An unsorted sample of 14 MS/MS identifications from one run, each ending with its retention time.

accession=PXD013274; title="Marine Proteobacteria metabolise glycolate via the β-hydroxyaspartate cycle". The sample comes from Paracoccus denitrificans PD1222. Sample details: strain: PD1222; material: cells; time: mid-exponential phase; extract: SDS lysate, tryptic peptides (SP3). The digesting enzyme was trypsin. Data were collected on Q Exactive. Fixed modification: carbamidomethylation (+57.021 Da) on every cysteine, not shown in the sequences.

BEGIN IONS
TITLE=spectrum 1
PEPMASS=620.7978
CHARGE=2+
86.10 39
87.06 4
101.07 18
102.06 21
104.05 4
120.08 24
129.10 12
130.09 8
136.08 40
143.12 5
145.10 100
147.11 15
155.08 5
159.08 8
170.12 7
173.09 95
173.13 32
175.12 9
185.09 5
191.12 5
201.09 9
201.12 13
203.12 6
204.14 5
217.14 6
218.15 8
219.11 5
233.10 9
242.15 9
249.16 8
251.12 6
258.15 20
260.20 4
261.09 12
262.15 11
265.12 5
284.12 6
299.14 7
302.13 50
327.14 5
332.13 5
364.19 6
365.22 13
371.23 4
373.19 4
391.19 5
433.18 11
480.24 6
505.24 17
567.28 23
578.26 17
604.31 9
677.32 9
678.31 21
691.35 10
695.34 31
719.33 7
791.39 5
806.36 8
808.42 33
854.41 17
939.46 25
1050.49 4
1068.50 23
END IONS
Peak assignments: 147.11 = y1 +K, 218.15 = y2 +A, 365.22 = y3 +F, 480.24 = y4 +D, 567.28 = y5 +S, 695.34 = y6 +Q, 808.42 = y7 +I, 939.46 = y8 +M, 1068.50 = y9 +E, 173.09 = b2 +TA, 302.13 = b3 +E, 433.18 = b4 +M, 129.10 = y1-18, 130.09 = y1-17, 201.12 = y2-17, 677.32 = y6-18, 678.31 = y6-17, 791.39 = y7-17, 1050.49 = y9-18, 155.08 = b2-18, 284.12 = b3-18, 145.10 = a2, 191.12 = int. FA-28, 201.09 = int. AE, 219.11 = int. FA, 233.10 = int. EM-28, 242.15 = int. IQ, 261.09 = int. EM, 332.13 = int. AEM, 373.19 = int. MIQ, 86.10 = immonium L/I, 101.07 = immonium Q, 102.06 = immonium E, 104.05 = immonium M, 120.08 = immonium F
Suggested sequence: TAEMIQSDFAK
Probability correct: 0.99
Probable second peptide in the scan: TGVIYYENDSDVNESR (3+), giving 159.08 = b2, 175.12 = y1, 258.15 = b3, 262.15 = y2, 371.23 = b4, 391.19 = y3, 505.24 = y4, 604.31 = y5, 719.33 = y6, 806.36 = y7
tR = 43.8 min

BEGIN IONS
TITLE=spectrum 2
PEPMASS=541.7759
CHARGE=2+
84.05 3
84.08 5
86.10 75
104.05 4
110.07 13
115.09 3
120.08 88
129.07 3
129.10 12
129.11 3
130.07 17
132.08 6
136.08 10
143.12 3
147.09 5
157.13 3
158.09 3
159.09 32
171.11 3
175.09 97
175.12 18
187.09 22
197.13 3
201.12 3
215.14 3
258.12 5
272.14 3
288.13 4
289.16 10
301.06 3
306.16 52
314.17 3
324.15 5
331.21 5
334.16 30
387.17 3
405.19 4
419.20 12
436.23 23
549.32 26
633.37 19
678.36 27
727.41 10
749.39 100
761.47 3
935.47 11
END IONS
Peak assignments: 175.12 = y1 +R, 289.16 = y3 +GG, 436.23 = y4 +F, 549.32 = y5 +I, 678.36 = y6 +E, 749.39 = y7 +A, 935.47 = y8 +W, 334.16 = b2 +FW, 405.19 = b3 +A, 158.09 = y1-17, 272.14 = y3-17, 419.20 = y4-17, 306.16 = a2, 258.12 = int. WA, 387.17 = int. WAE, 84.05 = immonium E-18, 86.10 = immonium L/I, 120.08 = immonium F, 159.09 = immonium W
Suggested sequence: FWAEIFGGR
Probability correct: 0.99
tR = 93.2 min

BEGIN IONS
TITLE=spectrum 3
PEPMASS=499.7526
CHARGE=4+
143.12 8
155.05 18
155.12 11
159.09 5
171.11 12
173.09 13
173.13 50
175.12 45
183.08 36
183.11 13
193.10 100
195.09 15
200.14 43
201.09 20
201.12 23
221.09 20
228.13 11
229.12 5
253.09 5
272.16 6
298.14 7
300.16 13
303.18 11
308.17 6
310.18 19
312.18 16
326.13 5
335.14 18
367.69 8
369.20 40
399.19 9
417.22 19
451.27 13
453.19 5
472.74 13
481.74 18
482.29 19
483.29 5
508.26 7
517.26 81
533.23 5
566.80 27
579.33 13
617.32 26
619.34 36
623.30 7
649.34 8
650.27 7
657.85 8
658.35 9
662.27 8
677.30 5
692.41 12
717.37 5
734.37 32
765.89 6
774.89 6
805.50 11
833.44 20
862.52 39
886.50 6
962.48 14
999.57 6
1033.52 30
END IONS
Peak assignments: 175.12 = y1 +R, 312.18 = y2 +H, 369.20 = y3 +G, 619.34 = y5 +HL, 310.18 = y5^2+, 734.37 = y6 +D, 367.69 = y6^2+, 833.44 = y7 +V, 417.22 = y7^2+, 962.48 = y8 +E, 481.74 = y8^2+, 1033.52 = y9 +A, 517.26 = y9^2+, 566.80 = y10^2+ +V, 617.32 = y11^2+ +T, 774.89 = y14^2+ +DSL, 221.09 = b2 +GY, 335.14 = b3 +N, 650.27 = b6 +IDS, 472.74 = y8-18^2+, 508.26 = y9-18^2+, 765.89 = y14-18^2+, 193.10 = a2, 143.12 = int. VA-28, 171.11 = int. VA, 173.09 = int. AE-28, 173.13 = int. SL-28, 183.08 = int. AE-18, 183.11 = int. SL-18, 195.09 = int. GH, 200.14 = int. NI-28, 201.09 = int. AE, 201.12 = int. SL, 228.13 = int. NI, 229.12 = int. ID, 253.09 = int. DH, 272.16 = int. TVA, 300.16 = int. VAE, 308.17 = int. HLG
Suggested sequence: GYNIDSLTVAEVDHLGHR
Probability correct: 0.99
tR = 73.8 min

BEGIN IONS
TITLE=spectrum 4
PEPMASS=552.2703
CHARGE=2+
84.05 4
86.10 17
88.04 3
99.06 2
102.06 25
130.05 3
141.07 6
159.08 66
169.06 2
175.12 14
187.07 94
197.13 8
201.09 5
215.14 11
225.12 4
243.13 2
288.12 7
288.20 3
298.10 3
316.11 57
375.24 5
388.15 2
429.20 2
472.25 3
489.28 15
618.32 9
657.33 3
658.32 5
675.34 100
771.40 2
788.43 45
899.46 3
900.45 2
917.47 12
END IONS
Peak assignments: 175.12 = y1 +R, 288.20 = y2 +I, 375.24 = y3 +S, 489.28 = y4 +N, 618.32 = y5 +E, 675.34 = y6 +G, 788.43 = y7 +I, 917.47 = y8 +E, 187.07 = b2 +DA, 316.11 = b3 +E, 429.20 = b4 +I, 472.25 = y4-17, 657.33 = y6-18, 658.32 = y6-17, 771.40 = y7-17, 899.46 = y8-18, 169.06 = b2-18, 298.10 = b3-18, 88.04 = a1, 159.08 = a2, 288.12 = a3, 201.09 = int. AE, 215.14 = int. EI-28, 225.12 = int. EI-18, 243.13 = int. EI, 388.15 = int. GENS, 84.05 = immonium E-18, 86.10 = immonium L/I, 102.06 = immonium E
Suggested sequence: DAEIGENSIR
Probability correct: 0.99
tR = 26.4 min

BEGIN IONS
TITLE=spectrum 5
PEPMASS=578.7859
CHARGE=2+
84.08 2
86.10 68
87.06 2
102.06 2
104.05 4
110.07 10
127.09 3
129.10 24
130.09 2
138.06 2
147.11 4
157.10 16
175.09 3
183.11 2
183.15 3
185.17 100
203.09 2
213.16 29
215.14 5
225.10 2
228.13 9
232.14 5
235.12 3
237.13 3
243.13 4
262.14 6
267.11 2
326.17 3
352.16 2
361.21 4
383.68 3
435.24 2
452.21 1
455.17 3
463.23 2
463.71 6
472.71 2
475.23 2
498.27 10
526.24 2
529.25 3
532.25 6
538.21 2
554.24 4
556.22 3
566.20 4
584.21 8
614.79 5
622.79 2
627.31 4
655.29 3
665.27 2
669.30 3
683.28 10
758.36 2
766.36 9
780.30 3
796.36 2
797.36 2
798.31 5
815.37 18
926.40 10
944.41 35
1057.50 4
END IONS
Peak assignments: 147.11 = y1 +K, 262.14 = y2 +D, 361.21 = y3 +V, 498.27 = y4 +H, 627.31 = y5 +E, 758.36 = y6 +M, 815.37 = y7 +G, 944.41 = y8 +E, 472.71 = y8^2+, 1057.50 = y9 +I, 529.25 = y9^2+, 213.16 = b2 +VI, 796.36 = b7, 129.10 = y1-18, 130.09 = y1-17, 797.36 = y7-18, 926.40 = y8-18, 463.71 = y8-18^2+, 185.17 = a2, 215.14 = int. IE-28, 237.13 = int. HV, 243.13 = int. IE, 267.11 = int. EH, 352.16 = int. HVD, 455.17 = int. GMEH, 84.08 = immonium K-17, 86.10 = immonium L/I, 102.06 = immonium E, 104.05 = immonium M, 110.07 = immonium H
Suggested sequence: VIEGMEHVDK
Probability correct: 0.99
tR = 20.3 min

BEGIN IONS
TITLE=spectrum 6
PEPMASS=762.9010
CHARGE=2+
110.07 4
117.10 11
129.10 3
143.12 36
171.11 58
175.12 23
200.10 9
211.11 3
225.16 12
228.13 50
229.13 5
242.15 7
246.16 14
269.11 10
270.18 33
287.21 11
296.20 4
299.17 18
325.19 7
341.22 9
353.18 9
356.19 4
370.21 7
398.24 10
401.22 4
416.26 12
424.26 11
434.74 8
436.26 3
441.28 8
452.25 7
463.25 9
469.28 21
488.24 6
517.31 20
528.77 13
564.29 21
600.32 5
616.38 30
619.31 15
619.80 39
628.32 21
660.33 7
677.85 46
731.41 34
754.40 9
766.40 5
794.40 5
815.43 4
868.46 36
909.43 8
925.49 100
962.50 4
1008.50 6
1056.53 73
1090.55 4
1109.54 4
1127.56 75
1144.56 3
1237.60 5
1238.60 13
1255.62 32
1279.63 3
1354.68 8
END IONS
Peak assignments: 175.12 = y1 +R, 246.16 = y2 +A, 416.26 = y4 +GI, 517.31 = y5 +T, 616.38 = y6 +V, 731.41 = y7 +D, 868.46 = y8 +H, 434.74 = y8^2+, 925.49 = y9 +G, 463.25 = y9^2+, 1056.53 = y10 +M, 528.77 = y10^2+, 1127.56 = y11 +A, 564.29 = y11^2+, 1255.62 = y12 +Q, 628.32 = y12^2+, 1354.68 = y13 +V, 677.85 = y13^2+, 171.11 = b2 +GI, 270.18 = b3 +V, 398.24 = b4 +Q, 469.28 = b5 +A, 600.32 = b6 +M, 794.40 = b8 +GH, 909.43 = b9 +D, 1008.50 = b10 +V, 1109.54 = b11 +T, 229.13 = y2-17, 1237.60 = y12-18, 1238.60 = y12-17, 619.31 = y12-18^2+, 619.80 = y12-17^2+, 452.25 = b5-17, 143.12 = a2, 441.28 = a5, 766.40 = a8, 200.10 = int. QA, 228.13 = int. VQ, 242.15 = int. GIA, 299.17 = int. VQA, 341.22 = int. IVQ, 110.07 = immonium H
Suggested sequence: GIVQAMGHDVTGIAR
Probability correct: 0.99
tR = 59.3 min

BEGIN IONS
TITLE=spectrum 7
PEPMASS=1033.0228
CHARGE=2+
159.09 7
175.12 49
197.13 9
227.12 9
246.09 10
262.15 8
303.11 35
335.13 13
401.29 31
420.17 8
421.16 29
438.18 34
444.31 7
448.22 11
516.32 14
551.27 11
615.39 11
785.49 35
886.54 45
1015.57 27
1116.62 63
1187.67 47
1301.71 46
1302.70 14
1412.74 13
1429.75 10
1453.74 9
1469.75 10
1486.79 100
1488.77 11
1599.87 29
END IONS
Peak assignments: 175.12 = y1 +R, 401.29 = y3 +LL, 516.32 = y4 +D, 615.39 = y5 +V, 785.49 = y7 +GL, 886.54 = y8 +T, 1015.57 = y9 +E, 1116.62 = y10 +T, 1187.67 = y11 +A, 1301.71 = y12 +N, 1429.75 = y13 +Q, 1486.79 = y14 +G, 1599.87 = y15 +L, 246.09 = b2 +MN, 303.11 = b3 +G, 1412.74 = y13-17, 1469.75 = y14-17, 335.13 = int. NGY, 448.22 = int. NGYL
Suggested sequence: MNGYLGQNATETGLVDLLR
Probability correct: 0.99
tR = 105.8 min

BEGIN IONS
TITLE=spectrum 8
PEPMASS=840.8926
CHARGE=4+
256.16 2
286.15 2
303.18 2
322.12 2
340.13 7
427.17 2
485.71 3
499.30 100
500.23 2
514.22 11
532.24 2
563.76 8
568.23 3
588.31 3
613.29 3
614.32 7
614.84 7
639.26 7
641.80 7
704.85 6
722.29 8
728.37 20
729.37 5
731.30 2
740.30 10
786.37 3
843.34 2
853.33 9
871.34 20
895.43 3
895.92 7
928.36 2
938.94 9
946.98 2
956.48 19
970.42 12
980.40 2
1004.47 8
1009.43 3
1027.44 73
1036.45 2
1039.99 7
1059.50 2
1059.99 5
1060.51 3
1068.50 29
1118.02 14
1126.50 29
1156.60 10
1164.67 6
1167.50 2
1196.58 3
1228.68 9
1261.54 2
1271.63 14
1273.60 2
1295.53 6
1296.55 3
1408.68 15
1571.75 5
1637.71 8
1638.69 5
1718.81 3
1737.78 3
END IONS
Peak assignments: 303.18 = y2 +QR, 499.30 = y4 +PV, 614.32 = y5 +D, 728.37 = y6 +N, 956.48 = y8 +DI, 1156.60 = y10 +SI, 1271.63 = y11 +D, 1408.68 = y12 +H, 704.85 = y12^2+, 1571.75 = y13 +Y, 786.37 = y13^2+, 1718.81 = y14 +F, 895.43 = y15^2+ +A, 938.94 = y16^2+ +S, 1004.47 = y17^2+ +M, 1039.99 = y18^2+ +A, 1068.50 = y19^2+ +G, 1118.02 = y20^2+ +V, 340.13 = b3 +DSH, 639.26 = b6 +PMA, 740.30 = b7 +T, 871.34 = b8 +M, 970.42 = b9 +V, 485.71 = b9^2+, 1027.44 = b10 +G, 514.22 = b10^2+, 1126.50 = b11 +V, 563.76 = b11^2+, 613.29 = b12^2+ +V, 641.80 = b13^2+ +G, 286.15 = y2-17, 1059.50 = y19-18^2+, 1059.99 = y19-17^2+, 322.12 = b3-18, 722.29 = b7-18, 853.33 = b8-18, 427.17 = b8-18^2+, 1009.43 = b10-18, 256.16 = int. VGV
Suggested sequence: DSHPMATMVGVVGAMSAFYHDSIDINDPVQR
Probability correct: 0.99
tR = 129.6 min

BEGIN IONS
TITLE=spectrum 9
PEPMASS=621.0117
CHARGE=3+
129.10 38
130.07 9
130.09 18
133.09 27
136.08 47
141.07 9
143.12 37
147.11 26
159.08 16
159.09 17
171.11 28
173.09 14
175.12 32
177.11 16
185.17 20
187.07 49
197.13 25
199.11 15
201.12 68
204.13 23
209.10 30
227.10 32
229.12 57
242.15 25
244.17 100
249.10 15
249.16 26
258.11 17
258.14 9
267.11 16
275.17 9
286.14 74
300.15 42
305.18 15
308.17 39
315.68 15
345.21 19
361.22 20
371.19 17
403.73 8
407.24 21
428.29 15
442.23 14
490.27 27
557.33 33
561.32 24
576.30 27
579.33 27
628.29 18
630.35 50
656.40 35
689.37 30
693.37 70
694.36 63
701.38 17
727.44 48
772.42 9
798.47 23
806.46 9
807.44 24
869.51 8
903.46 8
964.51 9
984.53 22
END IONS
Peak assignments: 147.11 = y1 +K, 244.17 = y2 +P, 428.29 = y4 +AL, 557.33 = y5 +E, 656.40 = y6 +V, 727.44 = y7 +A, 798.47 = y8 +A, 869.51 = y9 +A, 984.53 = y10 +D, 209.10 = b2 +AH, 308.17 = b3 +V, 407.24 = b4 +V, 579.33 = b6 +TA, 693.37 = b7 +N, 806.46 = b8 +L, 403.73 = b8^2+, 129.10 = y1-18, 130.09 = y1-17, 490.27 = b5-18, 561.32 = b6-18, 242.15 = int. AAV, 258.11 = int. ADA, 300.15 = int. LAD, 371.19 = int. LADA
Suggested sequence: AHVVTANLADAAAVEALPK
Probability correct: 0.99
tR = 72.3 min

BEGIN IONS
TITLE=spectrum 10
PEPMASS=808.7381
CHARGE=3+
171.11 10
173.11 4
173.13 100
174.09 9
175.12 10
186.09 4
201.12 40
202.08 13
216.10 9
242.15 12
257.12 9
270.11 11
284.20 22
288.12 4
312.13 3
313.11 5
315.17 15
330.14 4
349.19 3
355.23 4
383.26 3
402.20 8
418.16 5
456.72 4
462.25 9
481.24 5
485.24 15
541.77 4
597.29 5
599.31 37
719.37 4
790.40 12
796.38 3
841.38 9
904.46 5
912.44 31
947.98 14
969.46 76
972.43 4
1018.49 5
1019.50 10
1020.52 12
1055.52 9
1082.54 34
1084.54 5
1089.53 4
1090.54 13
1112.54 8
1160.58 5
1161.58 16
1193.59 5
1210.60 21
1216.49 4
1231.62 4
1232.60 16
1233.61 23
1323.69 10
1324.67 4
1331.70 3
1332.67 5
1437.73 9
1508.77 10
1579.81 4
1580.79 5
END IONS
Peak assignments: 175.12 = y1 +R, 462.25 = y4 +GMV, 599.31 = y5 +H, 912.44 = y8 +PTD, 456.72 = y8^2+, 969.46 = y9 +G, 485.24 = y9^2+, 1082.54 = y10 +I, 541.77 = y10^2+, 1210.60 = y11 +Q, 1323.69 = y12 +L, 1437.73 = y13 +N, 719.37 = y13^2+, 1508.77 = y14 +A, 1579.81 = y15 +A, 790.40 = y15^2+, 904.46 = y17^2+ +DI, 947.98 = y18^2+ +S, 1055.52 = y20^2+ +SQ, 1112.54 = y21^2+ +N, 201.12 = b2 +SI, 315.17 = b3 +N, 402.20 = b4 +S, 597.29 = y11-17^2+, 1160.58 = y22-17^2+, 1324.67 = b13-18, 173.13 = a2, 171.11 = int. IG, 174.09 = int. NS-28, 186.09 = int. AN, 202.08 = int. NS, 216.10 = int. SQ, 242.15 = int. LQ, 257.12 = int. AAN, 312.13 = int. NSQ-18, 330.14 = int. NSQ, 355.23 = int. LQI, 418.16 = int. SQSD
Suggested sequence: SINSQSDIAANLQIGPTDHGMVR
Probability correct: 0.99
tR = 67.9 min

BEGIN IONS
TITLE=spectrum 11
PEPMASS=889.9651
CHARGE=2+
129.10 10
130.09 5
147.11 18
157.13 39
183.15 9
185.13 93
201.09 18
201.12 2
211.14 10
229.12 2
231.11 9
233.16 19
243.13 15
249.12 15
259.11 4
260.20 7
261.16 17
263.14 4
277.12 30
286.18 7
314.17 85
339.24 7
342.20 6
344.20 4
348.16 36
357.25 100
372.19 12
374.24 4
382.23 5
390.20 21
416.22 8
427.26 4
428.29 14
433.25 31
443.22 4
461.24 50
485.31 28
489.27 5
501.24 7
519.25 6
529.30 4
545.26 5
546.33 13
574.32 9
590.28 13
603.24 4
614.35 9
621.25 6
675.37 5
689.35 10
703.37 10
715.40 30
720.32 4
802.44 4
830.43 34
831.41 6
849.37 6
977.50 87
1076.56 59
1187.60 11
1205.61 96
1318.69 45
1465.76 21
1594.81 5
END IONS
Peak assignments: 147.11 = y1 +K, 260.20 = y2 +L, 357.25 = y3 +P, 428.29 = y4 +A, 485.31 = y5 +G, 614.35 = y6 +E, 715.40 = y7 +T, 830.43 = y8 +D, 977.50 = y9 +F, 1076.56 = y10 +V, 1205.61 = y11 +E, 1318.69 = y12 +I, 1465.76 = y13 +F, 1594.81 = y14 +E, 185.13 = b2 +LA, 314.17 = b3 +E, 461.24 = b4 +F, 574.32 = b5 +I, 703.37 = b6 +E, 802.44 = b7 +V, 129.10 = y1-18, 130.09 = y1-17, 339.24 = y3-18, 1187.60 = y11-18, 157.13 = a2, 286.18 = a3, 433.25 = a4, 546.33 = a5, 675.37 = a6, 183.15 = int. PL-28, 201.09 = int. AE, 201.12 = int. EV-28, 211.14 = int. PL, 229.12 = int. EV, 233.16 = int. FI-28, 243.13 = int. IE, 249.12 = int. EF-28, 259.11 = int. EF-18, 261.16 = int. FI, 277.12 = int. EF, 342.20 = int. IEV, 348.16 = int. AEF, 372.19 = int. EFI-18, 390.20 = int. EFI, 489.27 = int. FIEV, 519.25 = int. EFIE
Suggested sequence: LAEFIEVFDTEGAPLK
Probability correct: 0.99
tR = 110.6 min

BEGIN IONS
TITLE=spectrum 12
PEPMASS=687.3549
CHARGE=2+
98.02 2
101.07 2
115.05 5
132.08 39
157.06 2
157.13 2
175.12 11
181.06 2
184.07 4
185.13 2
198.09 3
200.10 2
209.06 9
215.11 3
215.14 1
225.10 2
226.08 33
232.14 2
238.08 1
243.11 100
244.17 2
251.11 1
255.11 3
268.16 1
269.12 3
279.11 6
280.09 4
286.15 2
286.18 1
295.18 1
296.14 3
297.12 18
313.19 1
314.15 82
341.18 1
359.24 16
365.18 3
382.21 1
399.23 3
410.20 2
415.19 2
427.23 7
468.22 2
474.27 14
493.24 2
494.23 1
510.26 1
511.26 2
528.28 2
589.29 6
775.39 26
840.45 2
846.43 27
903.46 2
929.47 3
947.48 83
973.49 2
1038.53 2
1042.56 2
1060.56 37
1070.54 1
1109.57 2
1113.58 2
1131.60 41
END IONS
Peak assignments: 175.12 = y1 +R, 359.24 = y3 +AL, 474.27 = y4 +D, 589.29 = y5 +D, 775.39 = y7 +SV, 846.43 = y8 +A, 947.48 = y9 +T, 1060.56 = y10 +I, 1131.60 = y11 +A, 243.11 = b2 +NQ, 314.15 = b3 +A, 427.23 = b4 +I, 528.28 = b5 +T, 929.47 = y9-18, 1042.56 = y10-18, 1113.58 = y11-18, 225.10 = b2-18, 226.08 = b2-17, 296.14 = b3-18, 297.12 = b3-17, 410.20 = b4-17, 510.26 = b5-18, 511.26 = b5-17, 215.11 = a2, 286.15 = a3, 399.23 = a4, 157.13 = int. AI-28, 185.13 = int. AI, 200.10 = int. QA, 215.14 = int. IT, 268.16 = int. AIT-18, 286.18 = int. AIT, 313.19 = int. QAI, 101.07 = immonium Q
Suggested sequence: NQAITASVDDALR
Probability correct: 0.99
tR = 54.4 min

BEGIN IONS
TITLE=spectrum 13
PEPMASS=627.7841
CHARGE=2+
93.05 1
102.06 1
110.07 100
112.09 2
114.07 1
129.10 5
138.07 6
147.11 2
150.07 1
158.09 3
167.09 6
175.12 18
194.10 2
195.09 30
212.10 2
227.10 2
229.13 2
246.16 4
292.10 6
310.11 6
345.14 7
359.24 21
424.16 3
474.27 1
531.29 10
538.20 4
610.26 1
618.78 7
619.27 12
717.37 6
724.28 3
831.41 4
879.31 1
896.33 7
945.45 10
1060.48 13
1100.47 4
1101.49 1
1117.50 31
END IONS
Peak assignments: 175.12 = y1 +R, 246.16 = y2 +A, 359.24 = y3 +I, 474.27 = y4 +D, 531.29 = y5 +G, 717.37 = y6 +W, 831.41 = y7 +N, 945.45 = y8 +N, 1060.48 = y9 +D, 1117.50 = y10 +G, 195.09 = b2 +HG, 310.11 = b3 +D, 424.16 = b4 +N, 538.20 = b5 +N, 724.28 = b6 +W, 896.33 = b8 +GD, 158.09 = y1-17, 229.13 = y2-17, 1100.47 = y10-17, 292.10 = b3-18, 167.09 = a2, 618.78 = precursor-18^2+, 619.27 = precursor-17^2+, 110.07 = immonium H, 112.09 = immonium R-17
Suggested sequence: HGDNNWGDIAR
Probability correct: 0.99
tR = 28.7 min

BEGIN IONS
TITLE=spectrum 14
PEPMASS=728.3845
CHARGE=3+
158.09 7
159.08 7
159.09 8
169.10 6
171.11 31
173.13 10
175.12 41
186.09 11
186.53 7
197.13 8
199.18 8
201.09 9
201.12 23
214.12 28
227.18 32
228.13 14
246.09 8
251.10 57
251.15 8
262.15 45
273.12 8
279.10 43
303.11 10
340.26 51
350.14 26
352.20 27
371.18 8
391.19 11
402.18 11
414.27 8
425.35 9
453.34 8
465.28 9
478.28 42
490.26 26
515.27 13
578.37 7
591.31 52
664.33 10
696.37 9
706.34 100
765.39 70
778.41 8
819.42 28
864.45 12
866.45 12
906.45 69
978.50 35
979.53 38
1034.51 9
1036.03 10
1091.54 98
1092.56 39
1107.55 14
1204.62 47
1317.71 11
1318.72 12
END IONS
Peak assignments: 175.12 = y1 +R, 262.15 = y2 +S, 391.19 = y3 +E, 490.26 = y4 +V, 591.31 = y5 +T, 706.34 = y6 +D, 819.42 = y7 +I, 906.45 = y8 +S, 1034.51 = y9 +Q, 1091.54 = y10 +G, 1204.62 = y11 +L, 1317.71 = y12 +L, 778.41 = y14^2+ +TH, 171.11 = b2 +LG, 515.27 = b5 +MNV, 866.45 = b8 +LTH, 158.09 = y1-17, 173.13 = int. SI-28, 186.09 = int. GQ, 199.18 = int. LL-28, 201.12 = int. SI, 214.12 = int. NV, 227.18 = int. LL, 246.09 = int. MN, 251.15 = int. HL, 273.12 = int. GQS, 303.11 = int. GMN, 352.20 = int. LTH, 402.18 = int. GMNV, 465.28 = int. LTHL, 1318.72 = y12 isotope
Suggested sequence: LGMNVLTHLLGQSIDTVESR
Probability correct: 0.99
tR = 119.1 min